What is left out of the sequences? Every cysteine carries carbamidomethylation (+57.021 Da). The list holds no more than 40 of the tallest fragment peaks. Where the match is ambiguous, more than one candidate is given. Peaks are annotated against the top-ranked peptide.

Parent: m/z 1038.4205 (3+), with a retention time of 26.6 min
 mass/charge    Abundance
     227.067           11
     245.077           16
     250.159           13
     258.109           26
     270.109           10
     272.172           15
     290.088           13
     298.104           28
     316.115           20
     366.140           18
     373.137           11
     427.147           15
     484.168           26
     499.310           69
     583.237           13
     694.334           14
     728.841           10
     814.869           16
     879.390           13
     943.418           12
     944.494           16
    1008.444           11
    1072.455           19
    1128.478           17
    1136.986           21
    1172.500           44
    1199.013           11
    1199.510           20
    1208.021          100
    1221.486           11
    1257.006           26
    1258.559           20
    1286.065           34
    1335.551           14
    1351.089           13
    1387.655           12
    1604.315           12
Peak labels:
y23-98(2+): 1208.02
y4: 499.31
y22-98(2+): 1172.50
y25-98(2+): 1286.07
b3-18: 298.10
y23(2+): 1257.01
b5-18: 484.17
EQ internal: 258.11
y21-98(2+): 1136.99
b3: 316.12
y20-98(2+): 1072.46
y9: 944.49
b2: 245.08
y16-98(2+): 814.87
b4-18: 427.15
y2: 272.17
y13(2+): 694.33
y17-98(2+): 879.39
y4(2+): 250.16
b6-18: 583.24
y13: 1387.66
y18-98(2+): 943.42
y22(2+): 1221.49
b2-18: 227.07
DAEG internal: 373.14
y14-98(2+): 728.84
Possible peptides:
1) EDAEGVAAEEEQEGDS[Phospho]GEQETGATDARPR: 98%
Mods: phosphorylation on S16 | Elemental formula: C118H186N37O60P | Error: +0.6 ppm | Explained intensity: 79% | Backbone bonds with an ion: 8 of 28 | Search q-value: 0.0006 | Neutral mass: 3112.240 Da | Order not fixed by the main ion series: E1-D2, E4-V6, A8-S16, G17-E20, T21-D25, A26-R27, P28-R29

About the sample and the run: Species: Homo sapiens. HA-RelA U2OS lysates; anti-HA magnetic bead IP, RapiGest elution, trypsin digestion, TiO2 phosphopeptide enrichment; nanoLC C18 80 min gradient on Q Exactive HF, DDA top 10. The enzyme used for digestion was trypsin. Note that the data were acquired on Q Exactive HF with HCD fragmentation.